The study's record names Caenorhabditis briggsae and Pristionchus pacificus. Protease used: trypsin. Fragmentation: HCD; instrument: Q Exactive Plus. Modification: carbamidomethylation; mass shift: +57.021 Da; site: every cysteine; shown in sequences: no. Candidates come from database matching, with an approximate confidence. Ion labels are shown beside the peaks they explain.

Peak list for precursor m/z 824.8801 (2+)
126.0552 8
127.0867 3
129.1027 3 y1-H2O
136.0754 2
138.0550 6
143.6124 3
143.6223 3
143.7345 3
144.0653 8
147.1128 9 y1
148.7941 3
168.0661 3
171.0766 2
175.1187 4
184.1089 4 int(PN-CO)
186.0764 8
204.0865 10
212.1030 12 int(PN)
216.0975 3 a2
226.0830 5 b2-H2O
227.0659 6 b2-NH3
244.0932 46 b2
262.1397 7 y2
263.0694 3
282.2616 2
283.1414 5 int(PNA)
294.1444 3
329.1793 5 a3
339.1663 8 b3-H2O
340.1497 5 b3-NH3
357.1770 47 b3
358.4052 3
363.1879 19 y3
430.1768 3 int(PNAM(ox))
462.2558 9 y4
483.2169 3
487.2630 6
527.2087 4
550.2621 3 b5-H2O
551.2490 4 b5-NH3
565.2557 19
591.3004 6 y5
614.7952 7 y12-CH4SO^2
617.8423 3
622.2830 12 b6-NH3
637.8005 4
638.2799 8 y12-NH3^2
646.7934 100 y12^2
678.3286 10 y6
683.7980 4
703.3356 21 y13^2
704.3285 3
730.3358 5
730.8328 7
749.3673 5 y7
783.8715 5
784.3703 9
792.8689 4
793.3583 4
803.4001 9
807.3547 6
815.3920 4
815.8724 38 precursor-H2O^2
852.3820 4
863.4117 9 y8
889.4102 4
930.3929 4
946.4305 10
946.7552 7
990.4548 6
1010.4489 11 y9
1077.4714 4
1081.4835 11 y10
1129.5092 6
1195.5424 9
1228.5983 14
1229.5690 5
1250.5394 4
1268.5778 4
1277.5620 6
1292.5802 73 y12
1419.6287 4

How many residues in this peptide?
Residues: 15.

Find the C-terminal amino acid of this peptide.
Residue: lysine (K).

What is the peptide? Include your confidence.
QDLPNAM(ox)NASEVTDK
Estimated probability: 99%

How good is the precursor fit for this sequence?
Calculation gives m/z 824.8778, hence an error of +2.8 ppm.

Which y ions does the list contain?
y1, y2, y3, y4, y5, y6, y7, y8, y9, y10, y12 and y13.

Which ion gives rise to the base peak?
The peak at m/z 646.7934 belongs to y12^2, i.e. the last 12 residues (PNAMNASEVTDK), charge 2+.

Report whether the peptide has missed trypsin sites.
The peptide contains none.